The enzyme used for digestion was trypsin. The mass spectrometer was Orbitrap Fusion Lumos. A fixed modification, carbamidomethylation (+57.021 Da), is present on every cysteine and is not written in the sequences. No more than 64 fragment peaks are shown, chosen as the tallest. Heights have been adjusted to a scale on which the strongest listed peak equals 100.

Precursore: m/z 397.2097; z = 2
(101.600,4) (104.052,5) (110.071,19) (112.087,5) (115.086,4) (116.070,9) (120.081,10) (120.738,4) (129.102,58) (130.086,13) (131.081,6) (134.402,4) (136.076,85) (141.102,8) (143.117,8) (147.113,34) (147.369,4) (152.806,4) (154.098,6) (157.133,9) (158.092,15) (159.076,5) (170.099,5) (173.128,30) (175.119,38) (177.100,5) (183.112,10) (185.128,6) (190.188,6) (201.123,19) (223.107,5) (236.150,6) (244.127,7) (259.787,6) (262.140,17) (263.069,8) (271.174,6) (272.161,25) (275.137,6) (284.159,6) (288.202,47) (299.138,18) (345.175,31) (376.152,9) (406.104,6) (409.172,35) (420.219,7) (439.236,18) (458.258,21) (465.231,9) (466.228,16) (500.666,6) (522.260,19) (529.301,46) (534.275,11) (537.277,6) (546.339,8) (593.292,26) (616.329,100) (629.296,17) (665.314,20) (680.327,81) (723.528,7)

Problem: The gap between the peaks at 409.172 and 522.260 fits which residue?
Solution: The gap amounts to 113.088; the matching residue is leucine or isoleucine (L/I) at residue mass 113.084.

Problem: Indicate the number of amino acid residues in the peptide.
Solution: It has 7 residues.

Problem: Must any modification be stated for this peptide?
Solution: Yes, record oxidation on M5.

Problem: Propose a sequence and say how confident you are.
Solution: ISALM[+15.9949]DK (0.99)

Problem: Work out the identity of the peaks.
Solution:
- y6-CH4SO, 616.329
- y6, 680.327
- y1-H2O, 129.102
- y5-CH4SO, 529.301
- y3, 409.172
- y1, 147.113
- y3-CH4SO, 345.175
- a2, 173.128
- y5, 593.292
- b3, 272.161
- y4-CH4SO, 458.258
- b2, 201.123
- y4, 522.260
- b6-H2O, 629.296
- y2, 262.140
- y1-NH3, 130.086
- b2-H2O, 183.112
- internal LM[+15.9949]D, 376.152
- y2-H2O, 244.127
- Imm-M, 104.052

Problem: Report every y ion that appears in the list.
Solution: y1, y2, y3, y4, y5 and y6.

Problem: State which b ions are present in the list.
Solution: b2 and b3.

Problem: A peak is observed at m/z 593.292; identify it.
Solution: The peak at m/z 593.292 belongs to y5, i.e. the last 5 residues (ALMDK), charge 1+.